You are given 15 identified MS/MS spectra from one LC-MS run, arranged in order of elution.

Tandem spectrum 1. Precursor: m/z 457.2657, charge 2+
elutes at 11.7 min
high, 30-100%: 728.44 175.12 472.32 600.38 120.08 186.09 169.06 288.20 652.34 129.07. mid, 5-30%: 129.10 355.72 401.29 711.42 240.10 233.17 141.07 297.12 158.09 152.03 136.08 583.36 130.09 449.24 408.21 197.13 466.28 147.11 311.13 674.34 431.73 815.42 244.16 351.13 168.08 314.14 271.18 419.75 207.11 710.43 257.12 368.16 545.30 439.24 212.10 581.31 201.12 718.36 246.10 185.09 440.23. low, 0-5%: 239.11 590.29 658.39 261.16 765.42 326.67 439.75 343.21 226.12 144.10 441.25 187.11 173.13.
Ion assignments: 728.44 y6; 175.12 y1; 472.32 y4; 600.38 y5; 186.09 b2; 169.06 b2-17; 288.20 y2; 401.29 y3; 711.42 y6-17; 297.12 b3-17; 158.09 a2; 583.36 y5-17; 168.08 b2-18; 314.14 b3; 271.18 y2-17; 257.12 int(QQ); 441.25 int(QQAL)
Best match: GQQQALLR, probability 99%
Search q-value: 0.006 | Protein: Coiled-coil domain-containing protein 88B (Ccdc88b, Q4QRL3) | Stretches of unproven order: G1-Q2

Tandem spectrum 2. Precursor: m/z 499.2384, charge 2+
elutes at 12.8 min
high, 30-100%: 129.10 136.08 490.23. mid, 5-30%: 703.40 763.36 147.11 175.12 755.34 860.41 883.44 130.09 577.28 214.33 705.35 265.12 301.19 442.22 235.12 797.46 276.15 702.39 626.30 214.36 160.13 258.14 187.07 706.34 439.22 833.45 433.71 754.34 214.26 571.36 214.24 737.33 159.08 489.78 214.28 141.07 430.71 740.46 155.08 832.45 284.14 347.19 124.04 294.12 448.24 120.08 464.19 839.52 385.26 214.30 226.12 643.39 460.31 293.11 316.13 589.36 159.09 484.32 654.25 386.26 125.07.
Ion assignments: 490.23 parent-18^2+; 763.36 y5; 175.12 y1; 860.41 y6; 577.28 y4; 235.12 b2; 430.71 y6^2+; 464.19 y3; 159.09 imm W
Best match: HPWIC[+58.0055]QR, probability 90%
Protein: Calcium/calmodulin-dependent protein kinase type II subunit delta (Camk2d, Q6PHZ2)

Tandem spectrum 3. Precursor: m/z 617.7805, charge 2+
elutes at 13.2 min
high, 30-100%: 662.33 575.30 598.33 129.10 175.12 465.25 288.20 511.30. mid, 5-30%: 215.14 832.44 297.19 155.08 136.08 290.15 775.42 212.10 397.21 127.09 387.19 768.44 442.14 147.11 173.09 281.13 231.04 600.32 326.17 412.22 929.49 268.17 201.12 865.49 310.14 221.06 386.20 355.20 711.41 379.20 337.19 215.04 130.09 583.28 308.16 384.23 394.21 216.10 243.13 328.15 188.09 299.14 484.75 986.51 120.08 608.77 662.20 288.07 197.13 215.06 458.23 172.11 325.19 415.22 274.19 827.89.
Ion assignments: 662.33 y6; 575.30 y5; 598.33 y6-64; 175.12 y1; 465.25 y9^2+; 511.30 y5-64; 832.44 y8; 775.42 y7; 212.10 int(GPG); 768.44 y8-64; 442.14 b5-18; 231.04 b2-18; 929.49 y9; 268.17 int(PGL); 865.49 y9-64; 221.06 a2; 355.20 int(PGLS); 711.41 y7-64; 379.20 y7-18^2+; 299.14 int(SGPG); 484.75 y10-18^2+; 986.51 y10; 288.07 b3-18; 325.19 int(GPGL); 274.19 y2
Best match: C[+58.0055]SGPGLSPGM[+15.9949]VR, probability 90%
Protein: Filamin-A (Flna, Q8BTM8)

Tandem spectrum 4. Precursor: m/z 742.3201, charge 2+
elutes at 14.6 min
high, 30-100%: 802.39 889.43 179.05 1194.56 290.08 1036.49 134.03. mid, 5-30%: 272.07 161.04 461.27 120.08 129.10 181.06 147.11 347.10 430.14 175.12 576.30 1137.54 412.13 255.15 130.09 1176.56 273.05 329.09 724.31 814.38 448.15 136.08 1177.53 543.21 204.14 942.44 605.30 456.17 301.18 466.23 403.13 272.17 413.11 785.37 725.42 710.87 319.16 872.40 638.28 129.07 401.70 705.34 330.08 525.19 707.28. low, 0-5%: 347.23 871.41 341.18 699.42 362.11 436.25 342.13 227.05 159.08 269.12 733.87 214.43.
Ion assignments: 802.39 y7; 889.43 y8; 1194.56 y11; 290.08 b2; 1036.49 y9; 134.03 a1; 272.07 b2-18; 461.27 y4; 120.08 imm F; 129.10 y1-18; 147.11 y1; 347.10 b3; 430.14 b4-18; 576.30 y5; 1137.54 y10; 130.09 y1-17; 1176.56 y11-18; 273.05 b2-17; 329.09 b3-18; 448.15 b4; 1177.53 y11-17; 543.21 int(PEDNS); 456.17 int(PEDN); 785.37 y7-17; 872.40 y8-17; 401.70 y7^2+; 705.34 y6; 330.08 b3-17; 347.23 y3; 871.41 y8-18; 342.13 int(PED); 159.08 int(GT)
Best match: C[+58.0055]QGTFSPEDNSIK, probability 90%
Protein: Low affinity immunoglobulin gamma Fc region receptor III-A (Fcgr4, A0A0B4J1G0)

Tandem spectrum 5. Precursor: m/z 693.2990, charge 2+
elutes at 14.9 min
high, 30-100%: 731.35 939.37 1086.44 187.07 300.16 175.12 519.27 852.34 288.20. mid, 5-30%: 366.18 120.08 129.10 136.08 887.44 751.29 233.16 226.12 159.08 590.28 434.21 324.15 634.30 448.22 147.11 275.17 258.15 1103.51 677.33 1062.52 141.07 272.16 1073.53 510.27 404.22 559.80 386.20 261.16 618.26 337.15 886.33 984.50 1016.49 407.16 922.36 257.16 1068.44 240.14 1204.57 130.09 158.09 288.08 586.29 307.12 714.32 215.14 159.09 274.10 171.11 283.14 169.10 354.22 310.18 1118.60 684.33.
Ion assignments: 939.37 y8; 1086.44 y9; 187.07 b2; 300.16 b3; 852.34 y7; 120.08 imm F; 129.10 y1-18; 751.29 y6; 233.16 int(IF-28); 159.08 a2; 590.28 y5; 147.11 y1; 275.17 y2; 258.15 y2-17; 272.16 a3; 404.22 y3; 386.20 y3-18; 261.16 int(IF); 257.16 y2-18; 1068.44 y9-18; 130.09 y1-17
Best match: GEIFSTC[+58.0055]GEEQK, probability 90%
Protein: Microtubule-actin cross-linking factor 1, isoforms 6/7 (Macf1, Q69ZZ9)

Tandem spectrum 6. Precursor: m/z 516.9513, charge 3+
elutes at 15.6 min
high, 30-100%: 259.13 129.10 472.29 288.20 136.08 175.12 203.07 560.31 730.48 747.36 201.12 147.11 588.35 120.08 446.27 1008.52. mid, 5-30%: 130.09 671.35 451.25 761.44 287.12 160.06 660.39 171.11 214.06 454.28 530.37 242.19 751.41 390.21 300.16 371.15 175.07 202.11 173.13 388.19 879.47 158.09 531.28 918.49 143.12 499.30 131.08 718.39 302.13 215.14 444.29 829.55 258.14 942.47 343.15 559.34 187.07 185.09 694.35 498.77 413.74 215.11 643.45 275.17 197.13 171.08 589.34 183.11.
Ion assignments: 136.08 imm Y; 175.12 y1; 588.35 y6; 446.27 y4; 1008.52 y9; 171.11 b2; 751.41 y7; 300.16 b3; 879.47 y8; 158.09 y1-17; 143.12 a2; 499.30 y5-18; 718.39 y13^2+
Best match: LGELKEQYAASLAR, probability 99%
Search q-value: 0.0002 | Protein: Microtubule-actin cross-linking factor 1, isoforms 1/2/3/4 (Macf1, Q9QXZ0) | Stretches of unproven order: L4-K5, S11-A13

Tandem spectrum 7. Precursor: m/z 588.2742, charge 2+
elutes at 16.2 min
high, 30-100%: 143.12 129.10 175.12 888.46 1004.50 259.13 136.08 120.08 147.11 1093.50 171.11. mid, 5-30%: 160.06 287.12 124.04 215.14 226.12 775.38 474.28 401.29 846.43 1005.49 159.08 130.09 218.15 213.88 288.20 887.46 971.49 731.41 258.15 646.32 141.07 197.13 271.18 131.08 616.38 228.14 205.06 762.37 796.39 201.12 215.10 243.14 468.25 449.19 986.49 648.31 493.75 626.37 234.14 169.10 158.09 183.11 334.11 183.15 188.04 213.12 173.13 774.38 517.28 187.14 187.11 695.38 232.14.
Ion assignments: 129.10 y1-18; 120.08 imm F; 147.11 y1; 130.09 y1-17; 971.49 y8; 141.07 b2-64; 205.06 b2; 468.25 y4; 234.14 y2; 334.11 b3; 695.38 y6
Best match: GM[+15.9949]EFVQSFSK, probability 90%
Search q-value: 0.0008 | Protein: E3 ubiquitin-protein ligase RNF213 (Rnf213, E9Q555) | Stretches of unproven order: G1-M2, V5-Q6, S7-F8
Apparently also in the isolation window: GLGTDDNTLIR (2+), giving 171.11 b2; 175.12 y1; 228.14 b3; 288.20 y2; 401.29 y3; 616.38 y5; 731.41 y6; 846.43 y7; 1004.50 y9

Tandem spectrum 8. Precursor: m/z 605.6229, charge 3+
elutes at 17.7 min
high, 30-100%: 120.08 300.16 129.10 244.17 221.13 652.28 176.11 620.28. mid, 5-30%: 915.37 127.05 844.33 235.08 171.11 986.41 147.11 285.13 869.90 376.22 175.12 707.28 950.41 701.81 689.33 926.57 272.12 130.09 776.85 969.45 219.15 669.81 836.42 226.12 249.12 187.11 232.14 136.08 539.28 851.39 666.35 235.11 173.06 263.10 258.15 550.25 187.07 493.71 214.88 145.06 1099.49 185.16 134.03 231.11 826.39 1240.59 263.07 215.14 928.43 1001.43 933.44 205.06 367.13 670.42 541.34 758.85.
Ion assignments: 300.16 b3; 652.28 y12^2+; 620.28 y12-64^2+; 915.37 y8; 844.33 y7; 171.11 b2; 986.41 y9; 175.12 y1; 707.28 y6; 701.81 y13^2+; 669.81 y13-64^2+; 232.14 y2; 851.39 y16^2+; 550.25 y10^2+; 493.71 y9^2+; 1099.49 y10
Best match: IGELVGM[+15.9949]LAAHC[+58.0055]QGEGR, probability 90%
Protein: Unconventional myosin-Ig (Myo1g, Q5SUA5)

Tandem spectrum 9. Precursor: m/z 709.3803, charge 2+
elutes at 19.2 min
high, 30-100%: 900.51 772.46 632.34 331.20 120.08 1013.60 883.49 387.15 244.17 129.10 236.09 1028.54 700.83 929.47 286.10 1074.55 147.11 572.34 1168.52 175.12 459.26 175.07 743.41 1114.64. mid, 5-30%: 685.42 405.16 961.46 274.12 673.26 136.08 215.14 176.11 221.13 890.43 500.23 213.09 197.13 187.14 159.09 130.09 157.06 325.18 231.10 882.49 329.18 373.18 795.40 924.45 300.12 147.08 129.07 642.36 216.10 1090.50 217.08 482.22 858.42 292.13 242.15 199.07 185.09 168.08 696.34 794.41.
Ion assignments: 900.51 y8; 772.46 y7; 331.20 y3; 1013.60 y9; 883.49 y8-17; 387.15 b4-18; 244.17 y2; 129.10 y1-18; 286.10 b3-18; 147.11 y1; 572.34 y5; 459.26 y4; 175.07 b2; 1114.64 y10; 685.42 y6; 405.16 b4; 215.14 int(TL); 500.23 b5-18; 213.09 int(ET-18); 197.13 int(TL-18); 187.14 int(TL-28); 130.09 y1-17; 157.06 b2-18; 231.10 int(ET); 882.49 y8-18; 329.18 int(LQS); 147.08 a2; 216.10 int(QS); 217.08 int(SE); 242.15 int(LQ); 199.07 int(SE-18); 185.09 int(SP)
Best match: SSETLQSIIQSPK, probability 99%
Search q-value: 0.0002 | Stretches of unproven order: none

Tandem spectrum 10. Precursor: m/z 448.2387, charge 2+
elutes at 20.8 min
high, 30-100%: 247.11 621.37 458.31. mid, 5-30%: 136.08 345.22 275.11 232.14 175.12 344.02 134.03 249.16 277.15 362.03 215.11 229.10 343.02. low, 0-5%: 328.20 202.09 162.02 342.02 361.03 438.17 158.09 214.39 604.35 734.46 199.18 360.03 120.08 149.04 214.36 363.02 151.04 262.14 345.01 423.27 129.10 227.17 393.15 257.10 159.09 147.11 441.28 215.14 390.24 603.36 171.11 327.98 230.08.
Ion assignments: 247.11 a2; 621.37 y5; 458.31 y4; 136.08 imm Y; 345.22 y3; 275.11 b2; 232.14 y2; 175.12 y1; 134.03 a1; 249.16 int(LY-28); 277.15 int(LY); 215.11 y2-17; 328.20 y3-17; 438.17 b3; 158.09 y1-17; 604.35 y5-17; 734.46 y6; 199.18 int(LI-28); 227.17 int(LI); 257.10 b2-18; 441.28 y4-17; 390.24 int(LYL); 171.11 int(IG)
Best match: C[+58.0055]LYLIGR, probability 90%
Protein: Unconventional myosin-Ie (Myo1e, E9Q634)

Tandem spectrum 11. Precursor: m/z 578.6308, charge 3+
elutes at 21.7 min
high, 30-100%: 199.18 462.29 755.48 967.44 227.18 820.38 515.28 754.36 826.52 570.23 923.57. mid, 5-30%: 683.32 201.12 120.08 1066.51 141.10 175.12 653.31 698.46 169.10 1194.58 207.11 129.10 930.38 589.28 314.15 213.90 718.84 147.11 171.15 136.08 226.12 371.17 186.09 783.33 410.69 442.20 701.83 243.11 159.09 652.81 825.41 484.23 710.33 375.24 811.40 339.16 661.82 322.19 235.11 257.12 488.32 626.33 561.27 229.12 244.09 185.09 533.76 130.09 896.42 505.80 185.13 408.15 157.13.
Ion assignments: 199.18 a2; 967.44 y7; 227.18 b2; 820.38 y6; 754.36 y12^2+; 570.23 y4; 683.32 y5; 201.12 int(IS); 120.08 imm F; 1066.51 y8; 175.12 y1; 653.31 y10-17^2+; 1194.58 y9; 589.28 y9-17^2+; 314.15 int(ANQ); 718.84 y11^2+; 371.17 int(NQQ); 186.09 int(AN); 410.69 y6^2+; 442.20 int(ANQQ); 243.11 int(NQ); 652.81 y10-18^2+; 484.23 y7^2+; 710.33 y11-17^2+; 661.82 y10^2+; 322.19 y2; 257.12 int(QQ); 533.76 y8^2+; 185.13 int(LA); 157.13 int(LA-28)
Best match: LLANQQVFHISC[+58.0055]FR, probability 90%
Protein: LIM domain and actin-binding protein 1 (Lima1, Q9ERG0)
Apparently also in the isolation window: FSPAGPILSIR (2+), giving 235.11 b2; 488.32 y4; 698.46 y6; 755.48 y7; 826.52 y8; 923.57 y9

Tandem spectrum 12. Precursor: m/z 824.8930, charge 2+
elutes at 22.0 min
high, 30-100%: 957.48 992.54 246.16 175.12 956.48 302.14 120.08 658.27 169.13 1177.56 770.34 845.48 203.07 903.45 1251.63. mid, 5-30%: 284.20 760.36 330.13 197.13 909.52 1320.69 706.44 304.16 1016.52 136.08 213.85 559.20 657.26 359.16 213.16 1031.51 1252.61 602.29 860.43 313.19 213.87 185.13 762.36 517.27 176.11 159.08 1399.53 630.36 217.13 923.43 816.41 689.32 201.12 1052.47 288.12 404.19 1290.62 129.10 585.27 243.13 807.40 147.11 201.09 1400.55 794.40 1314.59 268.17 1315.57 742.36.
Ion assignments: 246.16 y2; 175.12 y1; 1177.56 y10; 903.45 y8; 1016.52 y9; 359.16 b4; 159.08 b2; 816.41 y7; 288.12 b3; 1290.62 y11
Best match: SAEALC[+58.0055]LSEELAQAR, probability 90%
Protein: Coiled-coil domain-containing protein 88B (Ccdc88b, Q4QRL3)
Apparently also in the isolation window: IAQLEEELEEEQGNTELINDR (3+), giving 185.13 b2; 313.19 b3; 404.19 y3; 517.27 y4; 630.36 y5; 1031.51 y9

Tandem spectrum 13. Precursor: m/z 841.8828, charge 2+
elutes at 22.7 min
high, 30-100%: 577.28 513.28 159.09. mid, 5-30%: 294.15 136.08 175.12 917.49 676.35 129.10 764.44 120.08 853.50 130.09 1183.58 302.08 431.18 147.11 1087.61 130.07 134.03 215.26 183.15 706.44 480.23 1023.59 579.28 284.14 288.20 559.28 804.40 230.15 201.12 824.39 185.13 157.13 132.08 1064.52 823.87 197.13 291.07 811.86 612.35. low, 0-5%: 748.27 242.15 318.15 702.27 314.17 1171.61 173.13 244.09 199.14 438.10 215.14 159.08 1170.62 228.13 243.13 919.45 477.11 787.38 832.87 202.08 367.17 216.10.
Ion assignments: 577.28 y4; 513.28 y4-64; 159.09 imm W; 294.15 y2; 917.49 y7; 676.35 y5; 129.10 y1-18; 853.50 y7-64; 130.09 y1-17; 302.08 b3-18; 431.18 int(PWM[+15.9949]); 147.11 y1; 1087.61 y9; 480.23 y3; 1023.59 y9-64; 284.14 int(PW); 804.40 y6; 230.15 y2-64; 197.13 int(VP); 291.07 int(C[+58.0055]E); 612.35 y5-64; 748.27 b7-18; 242.15 int(LQ); 318.15 int(M[+15.9949]GI); 438.10 int(C[+58.0055]EM[+15.9949]); 159.08 b2; 228.13 int(QV); 787.38 y6-17; 832.87 parent-18^2+
Best match: GTC[+58.0055]EM[+15.9949]GILQVPWM[+15.9949]K, probability 90%
Protein: Progranulin (Grn, P28798)

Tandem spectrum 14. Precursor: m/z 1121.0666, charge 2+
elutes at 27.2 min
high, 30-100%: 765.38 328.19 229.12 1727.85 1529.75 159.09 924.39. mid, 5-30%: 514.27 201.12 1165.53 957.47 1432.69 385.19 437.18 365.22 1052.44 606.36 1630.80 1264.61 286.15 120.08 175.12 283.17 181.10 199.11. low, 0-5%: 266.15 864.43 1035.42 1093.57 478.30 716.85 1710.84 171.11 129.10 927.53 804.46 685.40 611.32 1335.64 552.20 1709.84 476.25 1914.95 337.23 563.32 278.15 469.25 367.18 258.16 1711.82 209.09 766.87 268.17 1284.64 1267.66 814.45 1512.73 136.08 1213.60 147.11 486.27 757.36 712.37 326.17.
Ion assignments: 765.38 y13^2+; 328.19 b3; 229.12 b2; 1727.85 y15; 1529.75 y13; 159.09 imm W; 924.39 y7; 514.27 b4; 201.12 a2; 1165.53 y9; 957.47 y16^2+; 1432.69 y12; 385.19 int(WPT); 437.18 y3; 365.22 int(PPAV); 1052.44 y8; 606.36 int(PPAVLQ); 1630.80 y14; 1264.61 y10; 286.15 int(VW); 120.08 imm F; 175.12 y1; 181.10 int(PT-18); 199.11 int(PT); 266.15 int(PPA); 864.43 y15^2+; 1035.42 y8-17; 478.30 int(PPAVL); 716.85 y12^2+; 1710.84 y15-18 M+1; 171.11 int(AV); 611.32 b5; 1335.64 y11; 552.20 y4; 1709.84 y15-18; 367.18 int(WPT-18); 258.16 int(VW-28); 268.17 int(PAV); 486.27 a4; 712.37 b6
Best match: DLVWPTPPAVLQPFQDTC[+58.0055]R, probability 90%
Protein: Unconventional myosin-Ig (Myo1g, Q5SUA5)

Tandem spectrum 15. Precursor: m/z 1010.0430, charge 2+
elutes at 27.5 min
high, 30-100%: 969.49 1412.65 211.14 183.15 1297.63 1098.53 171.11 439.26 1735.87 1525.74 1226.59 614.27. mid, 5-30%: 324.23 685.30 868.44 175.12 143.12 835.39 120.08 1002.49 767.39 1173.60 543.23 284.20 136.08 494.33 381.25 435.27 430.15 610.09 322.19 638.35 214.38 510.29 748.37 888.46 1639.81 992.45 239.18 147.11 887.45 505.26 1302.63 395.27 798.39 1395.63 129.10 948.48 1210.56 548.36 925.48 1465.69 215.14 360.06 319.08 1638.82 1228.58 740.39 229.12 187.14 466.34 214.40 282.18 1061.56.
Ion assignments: 969.49 y7; 1412.65 y11; 211.14 int(LP); 183.15 int(LP-28); 1297.63 y10; 1098.53 y8; 171.11 b2; 439.26 int(PLLD); 1735.87 y14; 1525.74 y12; 1226.59 y9; 324.23 int(LPL); 868.44 y14^2+; 175.12 y1; 143.12 a2; 120.08 imm F; 284.20 b3; 136.08 imm Y; 494.33 b5; 381.25 b4; 435.27 y3; 322.19 y2; 638.35 int(PLLDAQ); 510.29 int(PLLDA); 1395.63 y11-17; 548.36 y4; 1638.82 y13; 229.12 int(LD); 466.34 a5
Best match: AVLPLLDAQEPC[+58.0055]YLLFR, probability 90%
Protein: Twinfilin-2 (Twf2, Q9Z0P5)

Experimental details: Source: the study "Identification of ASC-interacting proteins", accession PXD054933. Sample: Mus musculus. Sample details: material: bone marrow-derived macrophages; genotype: wild type; treatment: LPS plus ATP; dose: LPS 500 ng/mL, ATP 5 mM; extract: anti-ASC immunoprecipitation. Proteolytic enzyme: trypsin. The instrument was Q Exactive HF, and the fragmentation method was HCD.